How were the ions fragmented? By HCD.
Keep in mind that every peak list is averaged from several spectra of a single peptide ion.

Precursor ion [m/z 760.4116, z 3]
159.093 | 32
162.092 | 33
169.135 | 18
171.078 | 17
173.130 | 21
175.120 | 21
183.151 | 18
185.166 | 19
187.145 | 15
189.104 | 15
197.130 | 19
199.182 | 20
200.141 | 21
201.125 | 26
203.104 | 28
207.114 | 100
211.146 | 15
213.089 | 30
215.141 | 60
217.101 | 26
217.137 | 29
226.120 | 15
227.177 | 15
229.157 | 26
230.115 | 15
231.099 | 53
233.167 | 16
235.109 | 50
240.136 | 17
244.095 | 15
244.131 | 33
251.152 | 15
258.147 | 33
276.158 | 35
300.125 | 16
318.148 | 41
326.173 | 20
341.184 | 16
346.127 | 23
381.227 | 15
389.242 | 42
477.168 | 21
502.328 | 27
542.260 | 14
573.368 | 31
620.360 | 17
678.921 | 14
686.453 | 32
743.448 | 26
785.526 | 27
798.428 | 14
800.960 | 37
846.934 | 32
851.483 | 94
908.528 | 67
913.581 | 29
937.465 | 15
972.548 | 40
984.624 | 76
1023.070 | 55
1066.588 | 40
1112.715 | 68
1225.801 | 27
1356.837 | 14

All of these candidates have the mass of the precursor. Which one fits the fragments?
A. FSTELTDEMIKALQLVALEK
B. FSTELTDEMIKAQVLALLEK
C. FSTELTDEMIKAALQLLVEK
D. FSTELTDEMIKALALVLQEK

Option B.

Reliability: 99%
Peak annotations: 207.114 is a2, 851.483 is y15 2+, 984.624 is y9, 1112.715 is y10, 215.141 is int(LT), 1023.070 is y18 2+, 231.099 is int(TE), 235.109 is b2, 389.242 is y3, 318.148 is b3-H2O, 972.548 is y17 2+, 1066.588 is y19 2+, 800.960 is y14 2+, 276.158 is y2, 258.147 is y2-H2O, 686.453 is y6, 573.368 is y5, 213.089 is int(TE-H2O), 913.581 is y8, 203.104 is int(TE-CO), 1225.801 is y11, 502.328 is y4, 785.526 is y7, 217.101 is b2-H2O, 743.448 is y13 2+, 346.127 is int(TDE), 200.141 is int(KA), 477.168 is int(TDEM), 199.182 is int(LL-CO), 197.130 is int(LT-H2O), 227.177 is int(LL), 187.145 is int(LT-CO), 1356.837 is y12, 678.921 is y12 2+